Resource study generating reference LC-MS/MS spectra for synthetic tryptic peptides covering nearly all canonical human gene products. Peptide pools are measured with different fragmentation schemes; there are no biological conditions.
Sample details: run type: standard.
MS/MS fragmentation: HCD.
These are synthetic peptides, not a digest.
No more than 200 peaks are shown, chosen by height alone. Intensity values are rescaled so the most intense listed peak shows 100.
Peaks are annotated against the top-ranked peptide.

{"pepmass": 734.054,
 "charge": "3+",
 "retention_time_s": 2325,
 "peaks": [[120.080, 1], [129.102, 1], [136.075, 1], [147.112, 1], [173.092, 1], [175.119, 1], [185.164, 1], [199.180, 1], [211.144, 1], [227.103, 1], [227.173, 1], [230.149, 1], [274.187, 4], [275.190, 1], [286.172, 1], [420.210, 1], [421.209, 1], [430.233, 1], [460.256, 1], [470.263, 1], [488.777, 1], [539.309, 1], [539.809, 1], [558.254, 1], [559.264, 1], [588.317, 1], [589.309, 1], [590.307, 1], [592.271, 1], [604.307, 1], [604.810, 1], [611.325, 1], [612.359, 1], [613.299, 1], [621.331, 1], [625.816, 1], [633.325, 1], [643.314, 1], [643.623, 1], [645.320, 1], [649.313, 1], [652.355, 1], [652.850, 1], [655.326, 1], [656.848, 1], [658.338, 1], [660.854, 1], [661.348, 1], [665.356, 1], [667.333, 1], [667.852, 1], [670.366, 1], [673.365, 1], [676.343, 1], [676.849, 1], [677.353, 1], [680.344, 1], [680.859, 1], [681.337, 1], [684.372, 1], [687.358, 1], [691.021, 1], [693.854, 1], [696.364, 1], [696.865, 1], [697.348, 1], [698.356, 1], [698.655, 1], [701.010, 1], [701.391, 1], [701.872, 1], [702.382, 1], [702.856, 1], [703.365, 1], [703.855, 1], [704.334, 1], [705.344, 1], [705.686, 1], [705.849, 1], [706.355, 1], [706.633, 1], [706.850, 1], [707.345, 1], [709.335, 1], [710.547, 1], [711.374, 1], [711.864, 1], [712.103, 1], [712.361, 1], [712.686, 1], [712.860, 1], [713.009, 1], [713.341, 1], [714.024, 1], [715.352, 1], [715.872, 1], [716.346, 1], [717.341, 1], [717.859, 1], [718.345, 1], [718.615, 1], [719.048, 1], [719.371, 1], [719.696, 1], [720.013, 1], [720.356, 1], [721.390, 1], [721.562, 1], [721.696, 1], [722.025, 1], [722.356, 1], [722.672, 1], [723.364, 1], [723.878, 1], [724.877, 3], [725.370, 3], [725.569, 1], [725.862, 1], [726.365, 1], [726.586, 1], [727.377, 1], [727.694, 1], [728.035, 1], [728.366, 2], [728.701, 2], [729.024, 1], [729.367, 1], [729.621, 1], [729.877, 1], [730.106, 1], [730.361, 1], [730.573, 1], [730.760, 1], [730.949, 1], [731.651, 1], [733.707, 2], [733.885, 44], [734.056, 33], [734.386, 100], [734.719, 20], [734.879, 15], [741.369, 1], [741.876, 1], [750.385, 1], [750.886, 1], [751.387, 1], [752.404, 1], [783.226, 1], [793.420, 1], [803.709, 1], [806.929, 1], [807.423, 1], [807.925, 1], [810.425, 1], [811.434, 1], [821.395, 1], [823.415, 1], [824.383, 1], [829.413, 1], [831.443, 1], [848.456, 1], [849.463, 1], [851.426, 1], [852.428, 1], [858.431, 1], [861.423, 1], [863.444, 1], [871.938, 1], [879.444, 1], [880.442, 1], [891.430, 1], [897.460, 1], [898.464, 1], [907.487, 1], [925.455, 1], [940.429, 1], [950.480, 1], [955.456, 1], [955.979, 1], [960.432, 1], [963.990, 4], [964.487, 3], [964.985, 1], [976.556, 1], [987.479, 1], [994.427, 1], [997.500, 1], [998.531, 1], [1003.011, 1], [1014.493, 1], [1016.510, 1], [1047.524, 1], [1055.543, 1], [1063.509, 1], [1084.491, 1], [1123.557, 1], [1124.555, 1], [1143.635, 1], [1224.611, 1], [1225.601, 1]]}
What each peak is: 175.12 [y(1) +R] | 274.19 [y(2) +V] | 460.26 [y(4) +AD] | 588.32 [y(5) +Q] | 701.39 [y(6) +I] | 848.46 [y(7) +F] | 976.56 [y(8) +K] | 488.78 [y(8)(2+)] | 539.31 [y(9)(2+) +T] | 652.36 [y(11)(2+) +PE] | 752.40 [y(13)(2+) +LS] | 697.35 [b(5)] | 810.43 [b(6) +L] | 897.46 [b(7) +S] | 1123.56 [b(9) +PE] | 1224.61 [b(10) +T] | 676.85 [b(11)(2+) +K] | 750.39 [b(12)(2+) +F] | 806.93 [b(13)(2+) +I] | 963.99 [b(16)(2+) +QAD] | 684.37 [y(6)-17] | 831.44 [y(7)-17] | 687.36 [y(12)-17(2+)] | 879.44 [b(7)-18] | 880.44 [b(7)-17] | 667.85 [b(11)-18(2+)] | 741.37 [b(12)-18(2+)] | 741.88 [b(12)-17(2+)] | 734.06 [parent(3+)] | 120.08 [Imm-F] | 275.19 [y(2) 13C] | 539.81 [y(9)(2+) 13C] | 677.35 [b(11)(2+) 13C] | 750.89 [b(12)(2+) 13C] | 751.39 [b(12)(2+) 13C2] | 811.43 [b(6) 13C] | 849.46 [y(7) 13C] | 898.46 [b(7) 13C] | 964.49 [b(16)(2+) 13C] | 964.99 [b(16)(2+) 13C2] | 1124.56 [b(9) 13C]
Possible identities:
1. RPQWELSPETKFIQADVR, probability 0.99
Modified residues: none; Theoretical neutral mass: 2199.1437 Da; Matched intensity: 20%; Bond coverage: 11 of 17; Measured neutral mass: 2199.140 Da